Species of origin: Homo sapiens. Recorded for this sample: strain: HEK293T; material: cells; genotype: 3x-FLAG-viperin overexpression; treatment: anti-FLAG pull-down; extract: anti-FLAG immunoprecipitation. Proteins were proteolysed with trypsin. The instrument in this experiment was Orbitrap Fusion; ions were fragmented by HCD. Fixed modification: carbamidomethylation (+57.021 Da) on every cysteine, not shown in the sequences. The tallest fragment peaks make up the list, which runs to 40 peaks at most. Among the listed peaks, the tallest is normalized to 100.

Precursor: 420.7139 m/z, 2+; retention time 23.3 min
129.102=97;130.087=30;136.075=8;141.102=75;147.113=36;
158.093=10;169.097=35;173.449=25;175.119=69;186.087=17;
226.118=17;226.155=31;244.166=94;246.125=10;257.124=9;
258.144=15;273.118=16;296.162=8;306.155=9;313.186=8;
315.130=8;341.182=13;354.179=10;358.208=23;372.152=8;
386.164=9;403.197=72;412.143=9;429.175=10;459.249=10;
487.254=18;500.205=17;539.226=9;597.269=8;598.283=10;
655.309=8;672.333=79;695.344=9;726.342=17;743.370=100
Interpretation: PAGQENPK (99%)
PTMs: none
Chemical formula: C35H57N11O13
Monoisotopic mass: 839.4137 Da
Explained intensity: 73%
Backbone bonds with an ion: 7 of 7
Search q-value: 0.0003
Species: Homo sapiens
Neutral mass: 839.413 Da
Order taken from the database: none
Assignments: y1 at 147.113; y2 at 244.166; y3 at 358.208; y4 at 487.254; y6 at 672.333; y7 at 743.370; b2 at 169.097; b3 at 226.118; b4 at 354.179; b6 at 597.269; y1-H2O at 129.102; y1-NH3 at 130.087; y2-H2O at 226.155; y3-NH3 at 341.182; y5-NH3 at 598.283; y6-NH3 at 655.309; y7-NH3 at 726.342; a2 at 141.102; int(GQ-CO) at 158.093; int(GQ) at 186.087; int(AGQ) at 257.124; int(GQE) at 315.130; int(QEN) at 372.152; int(AGQE) at 386.164; int(GQEN) at 429.175